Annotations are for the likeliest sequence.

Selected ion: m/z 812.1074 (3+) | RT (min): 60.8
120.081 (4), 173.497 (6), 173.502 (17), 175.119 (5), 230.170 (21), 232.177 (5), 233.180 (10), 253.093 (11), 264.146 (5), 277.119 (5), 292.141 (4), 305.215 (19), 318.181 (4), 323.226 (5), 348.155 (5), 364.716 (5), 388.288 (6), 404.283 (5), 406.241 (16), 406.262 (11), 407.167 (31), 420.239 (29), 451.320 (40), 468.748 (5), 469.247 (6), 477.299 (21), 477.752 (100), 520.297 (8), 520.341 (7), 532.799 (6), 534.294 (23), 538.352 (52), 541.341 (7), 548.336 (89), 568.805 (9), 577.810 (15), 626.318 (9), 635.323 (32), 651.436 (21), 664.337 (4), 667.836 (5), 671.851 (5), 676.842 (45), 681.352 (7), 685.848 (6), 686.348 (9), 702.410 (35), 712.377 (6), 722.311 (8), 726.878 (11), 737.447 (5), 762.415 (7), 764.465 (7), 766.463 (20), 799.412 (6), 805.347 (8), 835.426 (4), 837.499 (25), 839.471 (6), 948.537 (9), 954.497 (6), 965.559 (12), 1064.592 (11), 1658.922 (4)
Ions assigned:
ion	m/z
y1	451.320
y2	538.352
y3	651.436
y4	766.463
y5	837.499
y6	965.559
b1	406.262
b2	477.299
b3	548.336
b5	702.410
b6	839.471
b6++	420.239
b7	954.497
b7++	477.752
b8++	534.294
b9++	577.810
b10++	635.323
b11++	685.848
b13++	799.412
y6-NH3	948.537
b7-H2O++	468.748
b9-H2O++	568.805
b10-H2O++	626.318
b11-H2O++	676.842
a3	520.341
internal HD	253.093
internal PGH	292.141
internal PGHD	407.167
tag ion	305.215
b7-H2O++ 13C	469.247
b11++ 13C	686.348
Interpretation: [+304.2071]-TAAPGHDLSDTVQADLSK[+304.2071]
Chance of being right: 99%
Alternative assignments: -
Mods: a TMTpro tag on the N-terminus and a TMTpro tag on K18 | Calculated monoisotopic mass: 2433.2997 Da | Explained intensity: 75% | Source protein: Leucine rich repeats and calponin homology domain containing 1 (Lrch1, F7FCE7) | Neutral mass: 2433.300 Da | Order not fixed by the main ion series: P4-G5

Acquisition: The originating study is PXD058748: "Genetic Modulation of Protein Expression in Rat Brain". The sample derives from Rattus norvegicus. Conditions of this sample: material: whole brain. The digest was prepared with trypsin. Fragmentation by HCD; spectra measured on Orbitrap Fusion.